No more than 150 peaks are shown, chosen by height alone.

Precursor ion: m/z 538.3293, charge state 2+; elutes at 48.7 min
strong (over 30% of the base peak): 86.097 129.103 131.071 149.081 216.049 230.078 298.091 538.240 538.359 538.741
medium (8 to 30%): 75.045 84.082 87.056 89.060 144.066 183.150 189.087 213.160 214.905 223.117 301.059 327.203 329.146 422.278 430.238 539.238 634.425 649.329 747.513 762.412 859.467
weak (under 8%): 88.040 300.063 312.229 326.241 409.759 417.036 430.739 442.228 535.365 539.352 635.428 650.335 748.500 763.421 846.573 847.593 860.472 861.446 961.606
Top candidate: NDVLVIFKK
Conf.: firm
Molecular formula: C51H86N12O13; Mass error: +0.3 ppm; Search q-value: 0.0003; Source protein: GTP-binding translation elongation factor tu family protein, putative (PF3D7_0715600, Q8IBU4); Location: 279-287; Residues the ladder does not order: F7-K9
Fragment ions: 422.278 (y3); 535.365 (y4); 634.425 (y5); 747.513 (y6); 846.573 (y7); 961.606 (y8); 230.078 (b2); 329.146 (b3); 442.228 (b4); 129.103 (y1-H2O); 87.056 (a1); 312.229 (internal VLV); 84.082 (K-NH3 immonium); 86.097 (L/I immonium); 88.040 (D immonium); 635.428 (y5 13C)

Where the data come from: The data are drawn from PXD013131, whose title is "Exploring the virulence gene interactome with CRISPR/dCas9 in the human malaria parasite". The sample under study is from Plasmodium falciparum 3D7. The study identifies proteins associated with var virulence gene regulatory elements in Plasmodium falciparum by targeting a tagged, catalytically inactive Cas9 to var promoters or introns, cross-linking, and immunoprecipitating chromatin for label-free proteomics. A non-targeted dCas9 strain served as background control, with replicate immunoprecipitations per strain. Experimental condition: strain: 3D7. Digestion enzyme: trypsin. Fragment spectra were generated by HCD and measured on Q Exactive HF-X.